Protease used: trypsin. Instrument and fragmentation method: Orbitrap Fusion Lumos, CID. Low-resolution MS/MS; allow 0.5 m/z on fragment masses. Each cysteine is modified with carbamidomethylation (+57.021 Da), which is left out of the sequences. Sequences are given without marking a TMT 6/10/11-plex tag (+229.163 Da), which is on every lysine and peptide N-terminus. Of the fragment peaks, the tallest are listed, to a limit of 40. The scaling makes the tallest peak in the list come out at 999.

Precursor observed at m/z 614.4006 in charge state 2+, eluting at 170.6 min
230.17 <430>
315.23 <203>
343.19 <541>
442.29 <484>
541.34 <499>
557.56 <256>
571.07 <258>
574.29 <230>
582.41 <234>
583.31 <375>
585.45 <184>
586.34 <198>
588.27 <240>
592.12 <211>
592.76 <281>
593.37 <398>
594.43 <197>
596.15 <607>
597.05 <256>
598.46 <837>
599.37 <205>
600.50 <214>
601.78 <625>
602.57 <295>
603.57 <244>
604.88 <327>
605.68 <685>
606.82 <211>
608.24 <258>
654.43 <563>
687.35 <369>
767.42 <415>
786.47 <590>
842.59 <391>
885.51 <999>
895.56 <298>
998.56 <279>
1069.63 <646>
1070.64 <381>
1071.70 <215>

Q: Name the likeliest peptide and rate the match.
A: LVVLLQGTR
How sure: very strong, 99%
Other candidates: none found

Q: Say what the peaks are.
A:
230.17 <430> unassigned
315.23 <203> a1
343.19 <541> b1
442.29 <484> b2
541.34 <499> b3
557.56 <256> unassigned
571.07 <258> unassigned
574.29 <230> y5
582.41 <234> unassigned
583.31 <375> unassigned
585.45 <184> unassigned
586.34 <198> unassigned
588.27 <240> unassigned
592.12 <211> unassigned
592.76 <281> unassigned
593.37 <398> unassigned
594.43 <197> unassigned
596.15 <607> unassigned
597.05 <256> unassigned
598.46 <837> unassigned
599.37 <205> unassigned
600.50 <214> unassigned
601.78 <625> unassigned
602.57 <295> unassigned
603.57 <244> unassigned
604.88 <327> unassigned
605.68 <685> p-18^2
606.82 <211> unassigned
608.24 <258> unassigned
654.43 <563> b4
687.35 <369> y6
767.42 <415> b5
786.47 <590> y7
842.59 <391> unassigned
885.51 <999> y8
895.56 <298> b6
998.56 <279> unassigned
1069.63 <646> unassigned
1070.64 <381> unassigned
1071.70 <215> unassigned